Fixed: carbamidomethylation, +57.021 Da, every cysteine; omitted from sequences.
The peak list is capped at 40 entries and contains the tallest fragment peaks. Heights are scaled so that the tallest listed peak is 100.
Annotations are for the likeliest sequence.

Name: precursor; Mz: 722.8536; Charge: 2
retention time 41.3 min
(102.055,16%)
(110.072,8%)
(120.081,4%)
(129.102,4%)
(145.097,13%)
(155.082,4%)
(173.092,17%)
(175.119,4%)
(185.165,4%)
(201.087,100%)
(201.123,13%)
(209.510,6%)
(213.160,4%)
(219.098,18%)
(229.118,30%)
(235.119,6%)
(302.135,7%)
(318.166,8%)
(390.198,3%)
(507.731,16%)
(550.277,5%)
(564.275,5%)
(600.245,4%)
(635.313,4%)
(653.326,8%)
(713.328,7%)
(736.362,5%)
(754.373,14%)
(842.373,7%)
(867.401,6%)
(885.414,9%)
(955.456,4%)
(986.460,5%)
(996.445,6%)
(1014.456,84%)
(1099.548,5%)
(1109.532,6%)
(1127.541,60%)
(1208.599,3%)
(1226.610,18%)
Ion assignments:
102.055 Imm-E
110.072 Imm-H
145.097 a2
155.082 b2-18
173.092 b2
185.165 internal-IV-28
201.087 y2-18
201.123 internal-VE-28
213.160 internal-IV
219.098 y2
229.118 internal-VE
302.135 b3
318.166 y3
507.731 b9^2
564.275 b10^2
635.313 b6-18
653.326 b6
736.362 b7-18
754.373 b7
867.401 b8-18
885.414 b8
986.460 a9
996.445 b9-18
1014.456 b9
1099.548 a10
1109.532 b10-18
1127.541 b10
1208.599 b11-18
1226.610 b11
Suggested sequence: TAEITHTMEIVEA [99%]
PTMs: none
Formula: C61H101N15O23S
Precursor mass error: +0.8 ppm
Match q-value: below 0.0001
Source protein: OsmC family protein (H16_A0481, Q0KEE0)
Position in protein: 128-140
Organism: Cupriavidus necator
Neutral mass: 1443.693 Da
Order not fixed by the main ion series: T1-A2, I4-H6, E12-A13

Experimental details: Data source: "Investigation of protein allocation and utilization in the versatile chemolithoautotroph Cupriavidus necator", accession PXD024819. Biological source: Cupriavidus necator H16. Sample details: strain: H16 (DSM 428); genome: GCA_000009285.2; material: whole cells; setting: chemostat steady state; medium: minimal medium, ammonium limitation (fructose carbon source); dilution rate: 0.20 per hour. Protease for the digest: trypsin. The spectra come from Q Exactive HF, and fragmentation was by HCD.